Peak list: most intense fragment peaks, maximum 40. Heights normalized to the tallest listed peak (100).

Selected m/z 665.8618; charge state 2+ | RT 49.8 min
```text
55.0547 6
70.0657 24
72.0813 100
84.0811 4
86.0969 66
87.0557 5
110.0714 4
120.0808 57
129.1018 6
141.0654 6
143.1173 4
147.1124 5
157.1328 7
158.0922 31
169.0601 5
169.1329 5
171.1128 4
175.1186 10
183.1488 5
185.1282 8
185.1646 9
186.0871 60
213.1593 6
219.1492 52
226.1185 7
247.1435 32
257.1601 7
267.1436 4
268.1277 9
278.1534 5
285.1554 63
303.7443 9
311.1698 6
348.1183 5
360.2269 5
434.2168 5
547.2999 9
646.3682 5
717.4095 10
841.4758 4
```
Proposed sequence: NAVITDAVLMQR (0.99)
PTMs: none
Elemental formula: C56H99N17O18S
Precursor error: +1.2 ppm
Share of listed intensity explained: 61%
Bonds covered: 7 of 11
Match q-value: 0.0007
Cleavage: one end was not made by the enzyme
Order not shown by the fragments: N1-A2, I4-D6, M10-Q11
What each peak is:
```text
55.0547 6 [unknown]
70.0657 24 [unknown]
72.0813 100 [imm(V)]
84.0811 4 [unknown]
86.0969 66 [imm(L/I)]
87.0557 5 [a1]
110.0714 4 [unknown]
120.0808 57 [unknown]
129.1018 6 [unknown]
141.0654 6 [unknown]
143.1173 4 [AV-CO internal]
147.1124 5 [unknown]
157.1328 7 [unknown]
158.0922 31 [a2]
169.0601 5 [b2-NH3]
169.1329 5 [unknown]
171.1128 4 [AV internal]
175.1186 10 [y1]
183.1488 5 [unknown]
185.1282 8 [unknown]
185.1646 9 [VI-CO internal]
186.0871 60 [b2]
213.1593 6 [VI internal]
219.1492 52 [unknown]
226.1185 7 [unknown]
247.1435 32 [unknown]
257.1601 7 [a3]
267.1436 4 [b3-H2O]
268.1277 9 [b3-NH3]
278.1534 5 [unknown]
285.1554 63 [b3]
303.7443 9 [unknown]
311.1698 6 [unknown]
348.1183 5 [unknown]
360.2269 5 [unknown]
434.2168 5 [y3]
547.2999 9 [y4]
646.3682 5 [y5]
717.4095 10 [y6]
841.4758 4 [unknown]
```

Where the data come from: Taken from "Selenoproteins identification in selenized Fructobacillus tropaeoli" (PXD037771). Species sampled: Fructobacillus tropaeoli. Conditions of this sample: strain: CRL 2034; material: cell-free extract; medium: MRSf; time: 24 h growth; extract: size-exclusion chromatography selenium peak fraction, trypsin digest. The digestion used trypsin. Spectra were acquired by HCD fragmentation; the instrument was Q Exactive HF.